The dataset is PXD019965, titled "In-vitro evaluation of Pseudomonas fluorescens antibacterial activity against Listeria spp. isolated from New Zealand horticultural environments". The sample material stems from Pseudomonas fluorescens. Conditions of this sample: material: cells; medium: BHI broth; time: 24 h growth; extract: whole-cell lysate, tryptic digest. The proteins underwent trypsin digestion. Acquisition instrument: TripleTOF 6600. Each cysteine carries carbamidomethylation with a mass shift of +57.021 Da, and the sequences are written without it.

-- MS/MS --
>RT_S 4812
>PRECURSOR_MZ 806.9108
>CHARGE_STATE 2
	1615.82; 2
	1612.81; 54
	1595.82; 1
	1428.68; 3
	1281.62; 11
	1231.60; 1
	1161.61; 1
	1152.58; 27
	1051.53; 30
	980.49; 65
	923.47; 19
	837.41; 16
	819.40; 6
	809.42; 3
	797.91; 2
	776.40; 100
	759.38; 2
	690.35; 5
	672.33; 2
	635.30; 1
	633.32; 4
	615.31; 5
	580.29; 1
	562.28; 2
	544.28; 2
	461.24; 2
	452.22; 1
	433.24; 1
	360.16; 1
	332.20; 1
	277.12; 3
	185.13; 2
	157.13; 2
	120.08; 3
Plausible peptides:
1) ALFETAGFPVQNYR, 99%
Mass error: +1.6 ppm; Share of listed intensity explained: 98%; Cleavages seen: 9 of 13; Measured neutral mass: 1611.807 Da; Residues the ladder does not order: A1-L2, P9-V10, N12-R14
Ion assignments:
452.22  y3 +NYR
580.29  y4 +Q
776.40  y6 +PV
923.47  y7 +F
980.49  y8 +G
1051.53  y9 +A
1152.58  y10 +T
1281.62  y11 +E
1428.68  y12 +F
185.13  b2 +AL
332.20  b3 +F
461.24  b4 +E
562.28  b5 +T
633.32  b6 +A
690.35  b7 +G
837.41  b8 +F
1161.61  b11 +PVQ
759.38  y6-17
544.28  b5-18
615.31  b6-18
672.33  b7-18
819.40  b8-18
157.13  a2
433.24  a4
809.42  a8
797.91  p-18^2
1612.81  p
277.12  FE internal
120.08  imm F